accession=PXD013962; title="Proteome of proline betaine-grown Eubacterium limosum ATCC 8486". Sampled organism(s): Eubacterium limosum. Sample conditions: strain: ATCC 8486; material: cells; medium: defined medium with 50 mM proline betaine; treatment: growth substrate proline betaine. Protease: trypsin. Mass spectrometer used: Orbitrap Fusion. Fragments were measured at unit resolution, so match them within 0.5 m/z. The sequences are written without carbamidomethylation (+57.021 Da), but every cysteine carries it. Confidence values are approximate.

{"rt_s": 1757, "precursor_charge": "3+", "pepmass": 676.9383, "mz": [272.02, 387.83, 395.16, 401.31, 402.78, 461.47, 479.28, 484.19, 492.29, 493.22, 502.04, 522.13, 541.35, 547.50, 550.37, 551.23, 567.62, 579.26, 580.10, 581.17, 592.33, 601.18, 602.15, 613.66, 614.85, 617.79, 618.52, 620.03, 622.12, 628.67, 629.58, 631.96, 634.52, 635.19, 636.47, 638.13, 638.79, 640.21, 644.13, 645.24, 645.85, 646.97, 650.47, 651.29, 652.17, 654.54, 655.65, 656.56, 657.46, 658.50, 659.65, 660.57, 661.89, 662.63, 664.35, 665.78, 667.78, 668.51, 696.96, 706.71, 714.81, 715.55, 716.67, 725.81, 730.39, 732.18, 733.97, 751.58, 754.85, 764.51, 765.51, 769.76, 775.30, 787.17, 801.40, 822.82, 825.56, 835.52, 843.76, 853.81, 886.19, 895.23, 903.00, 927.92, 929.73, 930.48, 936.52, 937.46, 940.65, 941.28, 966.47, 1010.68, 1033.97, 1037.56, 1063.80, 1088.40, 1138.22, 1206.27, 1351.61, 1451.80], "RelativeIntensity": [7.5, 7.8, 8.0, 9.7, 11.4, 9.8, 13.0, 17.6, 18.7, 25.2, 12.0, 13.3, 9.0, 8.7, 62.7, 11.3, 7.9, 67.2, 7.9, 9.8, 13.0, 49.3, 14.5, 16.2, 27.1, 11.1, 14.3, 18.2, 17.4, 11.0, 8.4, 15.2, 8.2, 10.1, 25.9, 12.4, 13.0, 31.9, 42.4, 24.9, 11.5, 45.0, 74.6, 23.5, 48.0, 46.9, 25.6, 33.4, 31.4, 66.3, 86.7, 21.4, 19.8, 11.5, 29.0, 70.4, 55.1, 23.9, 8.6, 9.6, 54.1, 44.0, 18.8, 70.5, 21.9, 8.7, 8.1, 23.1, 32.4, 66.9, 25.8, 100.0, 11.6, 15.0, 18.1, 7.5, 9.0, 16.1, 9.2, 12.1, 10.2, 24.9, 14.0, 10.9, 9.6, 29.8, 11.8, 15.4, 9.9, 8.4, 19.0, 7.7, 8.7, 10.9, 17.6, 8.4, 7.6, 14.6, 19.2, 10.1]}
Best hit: GDDDVVEAEYEEVSDDDK
Match probability: 0.99
Modified residues: none | Elemental formula: C82H121N19O41 | Calculated mass: 2027.7967 Da | Mass error: -1.8 ppm | Backbone bonds with an ion: 9 of 17 | Species: Eubacterium limosum | Precursor neutral mass: 2027.793 Da
Assigned peaks:
769.76: b(14)++
650.47: y(11)++
725.81: b(13)++
579.26: y(5)
764.51: y(13)++
550.37: y(9)++
714.81: y(12)++
601.18: b(6)
930.48: b(9)
614.85: y(10)++
730.39: b(7)
1351.61: b(12)
492.29: y(4)
801.40: b(8)
484.19: b(5)-H2O
602.15: b(6) isotope
502.04: b(5)
936.52: y(8)
547.50: b(10)++
395.16: y(7)-H2O++
580.10: y(5) isotope